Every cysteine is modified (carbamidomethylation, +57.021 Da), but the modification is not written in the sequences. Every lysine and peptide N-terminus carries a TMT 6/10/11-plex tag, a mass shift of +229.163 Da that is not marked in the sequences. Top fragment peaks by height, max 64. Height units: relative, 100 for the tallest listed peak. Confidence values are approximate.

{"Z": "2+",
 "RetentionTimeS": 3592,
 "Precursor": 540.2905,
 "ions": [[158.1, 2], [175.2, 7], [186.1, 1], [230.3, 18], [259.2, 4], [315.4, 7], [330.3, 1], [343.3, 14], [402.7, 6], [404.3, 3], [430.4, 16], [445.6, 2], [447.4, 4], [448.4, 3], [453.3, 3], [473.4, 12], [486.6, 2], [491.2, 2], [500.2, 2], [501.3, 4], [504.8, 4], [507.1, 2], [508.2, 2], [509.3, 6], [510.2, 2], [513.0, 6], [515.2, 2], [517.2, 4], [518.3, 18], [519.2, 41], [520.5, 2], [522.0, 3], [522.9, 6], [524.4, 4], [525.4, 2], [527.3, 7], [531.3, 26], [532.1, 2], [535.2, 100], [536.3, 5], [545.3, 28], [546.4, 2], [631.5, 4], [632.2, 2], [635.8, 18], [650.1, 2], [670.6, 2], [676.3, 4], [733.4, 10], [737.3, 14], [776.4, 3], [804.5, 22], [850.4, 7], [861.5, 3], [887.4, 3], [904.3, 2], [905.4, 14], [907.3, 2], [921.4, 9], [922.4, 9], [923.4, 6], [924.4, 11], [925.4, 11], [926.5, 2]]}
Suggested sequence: LSDMGATR [0.99]
Monoisotopic mass: 1078.5644 Da
Precursor error: +1.9 ppm
Share of listed intensity explained: 55%
Species: Paratrimastix pyriformis
Labelled peaks: 175.2 is y1; 404.3 is y4; 535.2 is y5; 737.3 is y7; 343.3 is b1; 430.4 is b2; 545.3 is b3; 676.3 is b4; 733.4 is b5; 804.5 is b6; 905.4 is b7; 518.3 is y5-NH3; 527.3 is b3-H2O; 887.4 is b7-H2O; 315.4 is a1; 776.4 is a6; 531.3 is parent-H2O++; 536.3 is y5 13C; 546.4 is b3 13C

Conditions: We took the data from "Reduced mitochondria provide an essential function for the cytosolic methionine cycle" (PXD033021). The sample under study is from Paratrimastix pyriformis. Sample details: material: cells; tmt channels: differential centrifugation subcellular fractions (LOPIT). Proteolysis: trypsin. The fragmentation method was CID, and the measurements were made on Orbitrap Fusion. Fragments were measured at unit resolution, so match them within 0.5 m/z.